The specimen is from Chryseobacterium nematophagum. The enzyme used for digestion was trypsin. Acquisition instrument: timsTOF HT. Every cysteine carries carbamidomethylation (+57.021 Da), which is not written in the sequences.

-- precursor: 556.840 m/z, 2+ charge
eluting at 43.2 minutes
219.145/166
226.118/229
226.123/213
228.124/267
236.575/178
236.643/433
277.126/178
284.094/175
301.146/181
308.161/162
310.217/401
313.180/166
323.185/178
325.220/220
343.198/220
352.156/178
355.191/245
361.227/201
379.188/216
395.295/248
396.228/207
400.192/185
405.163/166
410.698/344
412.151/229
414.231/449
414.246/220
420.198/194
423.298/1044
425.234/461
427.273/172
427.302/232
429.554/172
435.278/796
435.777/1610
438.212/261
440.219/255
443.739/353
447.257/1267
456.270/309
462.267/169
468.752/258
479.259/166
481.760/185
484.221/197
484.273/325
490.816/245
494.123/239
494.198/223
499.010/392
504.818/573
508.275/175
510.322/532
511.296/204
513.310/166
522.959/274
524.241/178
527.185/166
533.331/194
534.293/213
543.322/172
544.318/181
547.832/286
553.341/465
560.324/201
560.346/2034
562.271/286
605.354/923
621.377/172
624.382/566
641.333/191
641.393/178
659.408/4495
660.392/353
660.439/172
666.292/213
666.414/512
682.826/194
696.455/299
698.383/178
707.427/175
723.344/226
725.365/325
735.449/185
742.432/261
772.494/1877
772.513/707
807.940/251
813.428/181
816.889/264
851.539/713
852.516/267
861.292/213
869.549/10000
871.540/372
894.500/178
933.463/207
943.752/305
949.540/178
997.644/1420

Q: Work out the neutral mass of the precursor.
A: Computed: 1111.665 Da. Method: (m/z − 1.00728) × 2.

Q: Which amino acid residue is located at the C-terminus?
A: Lysine (K).

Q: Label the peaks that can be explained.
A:
y4: 447.26
y5 +L: 560.35
y6 +V: 659.41
y7 +L: 772.49
y8 +P: 869.55
y8²⁺: 435.28
y9 +K: 997.64
b5: 553.34
b6 +L: 666.41
y3-NH3: 343.20
y5-NH3: 543.32
y6-H2O: 641.39
y8-H2O: 851.54
y8-NH3: 852.52
y9-NH3²⁺: 490.82
b2-H2O: 226.12
b7-H2O: 735.45
b9-NH3: 949.54
p-H2O²⁺: 547.83
internal PLVL: 423.30

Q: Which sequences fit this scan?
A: DKPLVLSNVK [99%]

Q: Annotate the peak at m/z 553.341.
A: m/z 553.341 is assigned as b5, that is, the first 5 residues (DKPLV), charge 1+.

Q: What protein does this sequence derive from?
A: DUF1573 domain-containing protein (D1631_06725, A0A3M7TDI0), residues 51 to 60; it is shared, with other genes numbering 1.

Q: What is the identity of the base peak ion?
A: The peak at m/z 869.549 belongs to y8, i.e. the last 8 residues (PLVLSNVK), charge 1+.